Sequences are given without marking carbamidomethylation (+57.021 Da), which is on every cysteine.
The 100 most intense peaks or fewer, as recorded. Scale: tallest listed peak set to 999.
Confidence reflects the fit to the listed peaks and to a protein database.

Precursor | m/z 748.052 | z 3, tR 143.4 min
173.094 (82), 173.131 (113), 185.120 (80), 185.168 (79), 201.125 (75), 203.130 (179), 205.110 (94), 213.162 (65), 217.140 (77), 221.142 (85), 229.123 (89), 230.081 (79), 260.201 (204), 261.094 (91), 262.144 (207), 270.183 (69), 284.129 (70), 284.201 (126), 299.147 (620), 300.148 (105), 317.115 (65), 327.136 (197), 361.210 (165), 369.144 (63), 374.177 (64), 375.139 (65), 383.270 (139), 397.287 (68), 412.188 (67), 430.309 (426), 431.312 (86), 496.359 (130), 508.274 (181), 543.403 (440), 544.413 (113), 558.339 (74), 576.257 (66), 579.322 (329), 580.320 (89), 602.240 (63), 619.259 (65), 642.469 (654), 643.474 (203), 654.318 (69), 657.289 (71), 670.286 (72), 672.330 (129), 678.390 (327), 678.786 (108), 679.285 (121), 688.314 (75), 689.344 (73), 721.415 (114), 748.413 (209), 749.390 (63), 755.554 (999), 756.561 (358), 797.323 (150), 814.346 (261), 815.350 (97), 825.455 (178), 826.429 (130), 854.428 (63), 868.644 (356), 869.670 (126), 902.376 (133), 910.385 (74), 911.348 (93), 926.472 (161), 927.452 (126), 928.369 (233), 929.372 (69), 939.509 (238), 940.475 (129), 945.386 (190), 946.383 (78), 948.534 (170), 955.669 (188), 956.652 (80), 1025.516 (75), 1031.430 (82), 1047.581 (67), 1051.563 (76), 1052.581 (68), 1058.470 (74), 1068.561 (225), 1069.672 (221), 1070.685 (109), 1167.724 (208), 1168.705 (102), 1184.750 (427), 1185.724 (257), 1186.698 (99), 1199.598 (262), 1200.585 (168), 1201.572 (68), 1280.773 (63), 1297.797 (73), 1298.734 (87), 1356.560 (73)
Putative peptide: ATEEQLK[+43.0058]TVMENFVAFVDK
Confidence in the match: fairly high
Explained intensity: 19%; Backbone bonds with an ion: 11 of 18; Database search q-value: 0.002; Protein match: Albumin (ALB, P02769); Position in protein: 562-580; Neutral mass: 2241.134 Da; Order not shown by the fragments: A1-T2, E3-L6, K7-V9, D18-K19
Assigned peaks:
| m/z | ion |
|---|---|
| 579.32 | y5 |
| 678.39 | y6 |
| 1199.60 | y10 |
| 939.51 | y8 |
| 1068.56 | y9 |
| 262.14 | y2 |
| 508.27 | y4 |
| 825.46 | y7 |
| 361.21 | y3 |
| 926.47 | b8-H2O |
| 672.33 | b6 |
| 927.45 | b8-NH3 |
| 580.32 | y5 isotope |
| 173.09 | b2 |
| 1025.52 | b9-H2O |
| 284.13 | b3-H2O |
| 654.32 | b6-H2O |

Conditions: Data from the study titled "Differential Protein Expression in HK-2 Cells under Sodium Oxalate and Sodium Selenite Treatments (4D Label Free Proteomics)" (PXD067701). Derived from Homo sapiens. Sample conditions: strain: HK-2; material: cells; treatment: sodium oxalate. Enzyme used for proteolysis: trypsin. Instrument = Q Exactive; fragmentation = HCD.